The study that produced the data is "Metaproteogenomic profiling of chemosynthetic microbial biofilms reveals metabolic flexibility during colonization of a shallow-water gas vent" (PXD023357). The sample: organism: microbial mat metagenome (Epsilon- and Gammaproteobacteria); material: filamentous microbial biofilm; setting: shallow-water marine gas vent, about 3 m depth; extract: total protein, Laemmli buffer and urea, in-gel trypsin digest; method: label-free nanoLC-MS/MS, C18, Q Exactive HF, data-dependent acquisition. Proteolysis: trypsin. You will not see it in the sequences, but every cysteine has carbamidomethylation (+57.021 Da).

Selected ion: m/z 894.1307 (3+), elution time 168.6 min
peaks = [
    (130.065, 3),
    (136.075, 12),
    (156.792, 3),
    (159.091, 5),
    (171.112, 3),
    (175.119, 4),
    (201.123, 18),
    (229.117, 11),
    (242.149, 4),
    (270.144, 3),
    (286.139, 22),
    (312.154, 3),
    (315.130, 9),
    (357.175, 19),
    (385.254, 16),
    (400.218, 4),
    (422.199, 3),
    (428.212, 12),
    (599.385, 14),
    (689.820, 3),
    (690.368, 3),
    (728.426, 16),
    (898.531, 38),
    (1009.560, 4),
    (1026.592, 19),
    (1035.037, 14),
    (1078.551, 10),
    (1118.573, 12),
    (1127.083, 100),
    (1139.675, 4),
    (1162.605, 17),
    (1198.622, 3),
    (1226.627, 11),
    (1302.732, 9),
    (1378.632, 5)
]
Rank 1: not identified
Measured neutral mass: 2679.370 Da